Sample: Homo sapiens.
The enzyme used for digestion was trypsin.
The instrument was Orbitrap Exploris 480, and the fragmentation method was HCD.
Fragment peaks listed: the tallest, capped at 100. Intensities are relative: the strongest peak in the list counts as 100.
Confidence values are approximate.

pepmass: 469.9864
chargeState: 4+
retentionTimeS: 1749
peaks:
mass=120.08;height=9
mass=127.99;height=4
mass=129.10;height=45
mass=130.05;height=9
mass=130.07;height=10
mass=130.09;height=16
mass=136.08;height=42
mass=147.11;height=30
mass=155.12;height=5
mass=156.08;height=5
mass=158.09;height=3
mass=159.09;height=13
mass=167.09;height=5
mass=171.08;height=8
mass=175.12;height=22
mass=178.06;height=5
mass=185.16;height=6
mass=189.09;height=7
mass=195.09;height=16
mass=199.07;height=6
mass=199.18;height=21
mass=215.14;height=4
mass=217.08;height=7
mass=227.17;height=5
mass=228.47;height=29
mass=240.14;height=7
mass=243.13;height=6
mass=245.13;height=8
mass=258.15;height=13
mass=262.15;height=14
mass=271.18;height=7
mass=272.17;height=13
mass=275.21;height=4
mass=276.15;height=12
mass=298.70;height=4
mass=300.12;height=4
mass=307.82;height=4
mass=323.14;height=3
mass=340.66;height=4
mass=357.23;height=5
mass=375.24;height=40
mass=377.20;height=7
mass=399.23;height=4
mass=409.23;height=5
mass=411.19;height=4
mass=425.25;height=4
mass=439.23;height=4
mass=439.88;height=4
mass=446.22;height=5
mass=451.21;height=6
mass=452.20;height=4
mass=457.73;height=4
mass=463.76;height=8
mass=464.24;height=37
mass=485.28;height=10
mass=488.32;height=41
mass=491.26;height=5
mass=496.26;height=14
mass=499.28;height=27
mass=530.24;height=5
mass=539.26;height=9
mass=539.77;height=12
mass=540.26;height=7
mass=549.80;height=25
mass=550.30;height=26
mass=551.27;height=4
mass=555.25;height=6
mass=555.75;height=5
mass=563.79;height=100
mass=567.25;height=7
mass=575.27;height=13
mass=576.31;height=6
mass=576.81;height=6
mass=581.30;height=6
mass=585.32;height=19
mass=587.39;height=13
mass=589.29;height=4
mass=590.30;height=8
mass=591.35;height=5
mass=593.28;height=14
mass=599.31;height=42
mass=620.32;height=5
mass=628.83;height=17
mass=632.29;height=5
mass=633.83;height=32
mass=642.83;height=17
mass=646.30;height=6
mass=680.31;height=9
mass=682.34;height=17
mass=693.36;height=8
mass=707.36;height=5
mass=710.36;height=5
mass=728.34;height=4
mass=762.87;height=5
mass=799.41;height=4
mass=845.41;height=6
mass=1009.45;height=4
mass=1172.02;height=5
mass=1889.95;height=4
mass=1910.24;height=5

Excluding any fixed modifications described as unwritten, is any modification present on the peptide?
Nope.

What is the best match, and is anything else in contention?
#1 LERELREAEASESTEK 99%

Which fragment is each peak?
y1-18 = 129.10; y1-17 = 130.09; y1 = 147.11; a2 = 215.14; b2 = 243.13; y2-18 = 258.15; y2 = 276.15; y6^2 = 340.66; y3 = 377.20; b3 = 399.23; y4-18 = 446.22; b7^2 = 463.76; y4 = 464.24; b8^2 = 499.28; b9^2 = 563.79; y5-18 = 575.27; b10-18^2 = 590.30; y5 = 593.28; b10^2 = 599.31; b11-18^2 = 633.83; b11^2 = 642.83; y6 = 680.31; b12^2 = 707.36

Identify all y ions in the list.
y1, y2, y3, y4, y5 and y6.

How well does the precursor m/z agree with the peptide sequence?
The calculated value is m/z 469.9866, and the resulting error is -0.5 ppm.

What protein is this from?
Nucleolar complex protein 3 homolog (NOC3L, Q8WTT2), residues 471 to 486.